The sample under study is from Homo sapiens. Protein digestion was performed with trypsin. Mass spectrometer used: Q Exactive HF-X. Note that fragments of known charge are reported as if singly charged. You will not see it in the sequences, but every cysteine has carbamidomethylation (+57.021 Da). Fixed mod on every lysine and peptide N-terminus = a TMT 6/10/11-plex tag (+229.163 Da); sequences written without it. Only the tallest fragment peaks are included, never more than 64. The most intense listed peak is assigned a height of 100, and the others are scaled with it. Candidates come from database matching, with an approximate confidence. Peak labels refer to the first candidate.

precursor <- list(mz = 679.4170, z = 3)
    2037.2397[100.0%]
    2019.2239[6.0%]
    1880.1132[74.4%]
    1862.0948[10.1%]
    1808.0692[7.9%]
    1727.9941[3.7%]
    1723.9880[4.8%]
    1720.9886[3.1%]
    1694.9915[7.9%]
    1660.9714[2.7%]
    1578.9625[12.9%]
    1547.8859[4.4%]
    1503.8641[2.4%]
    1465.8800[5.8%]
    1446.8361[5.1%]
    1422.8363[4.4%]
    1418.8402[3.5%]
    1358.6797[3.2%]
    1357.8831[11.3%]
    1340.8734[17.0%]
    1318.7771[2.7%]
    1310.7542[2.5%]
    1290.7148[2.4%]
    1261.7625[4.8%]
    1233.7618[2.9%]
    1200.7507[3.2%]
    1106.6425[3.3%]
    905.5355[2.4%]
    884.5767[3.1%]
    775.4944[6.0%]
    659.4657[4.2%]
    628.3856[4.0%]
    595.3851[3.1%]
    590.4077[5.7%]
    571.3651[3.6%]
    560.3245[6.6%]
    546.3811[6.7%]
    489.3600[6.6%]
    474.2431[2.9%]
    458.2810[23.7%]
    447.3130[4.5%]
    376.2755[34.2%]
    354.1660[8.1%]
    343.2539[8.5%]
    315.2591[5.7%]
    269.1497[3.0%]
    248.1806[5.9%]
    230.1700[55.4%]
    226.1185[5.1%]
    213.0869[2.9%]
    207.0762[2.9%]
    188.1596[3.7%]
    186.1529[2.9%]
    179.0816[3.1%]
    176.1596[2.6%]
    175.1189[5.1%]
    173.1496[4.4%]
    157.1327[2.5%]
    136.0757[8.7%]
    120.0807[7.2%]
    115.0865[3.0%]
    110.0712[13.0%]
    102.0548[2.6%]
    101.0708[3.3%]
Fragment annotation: 376.2755 = y1 +K | 489.3600 = y2 +I | 590.4077 = y3 +T | 775.4944 = y5 +GQ | 1465.8800 = y9 | 1578.9625 = y10 +L | 343.2539 = b1 +L | 458.2810 = b2 +D | 571.3651 = b3 +L | 628.3856 = b4 +G | 1261.7625 = b7 +FKE | 1318.7771 = b8 +G | 1446.8361 = b9 +Q | 1547.8859 = b10 +T | 1660.9714 = b11 +I | 315.2591 = a1 | 1233.7618 = a7 | 1418.8402 = a9 | 101.0708 = imm. Q | 102.0548 = imm. E | 120.0807 = imm. F | 230.1700 = tag ion
Putative peptide: LDLGFKEGQTIK
Confidence in the match: 99%
Modifications: only the fixed ones
Calculated monoisotopic mass: 2035.2286 Da
Error: +0.3 ppm
Precursor neutral mass: 2035.229 Da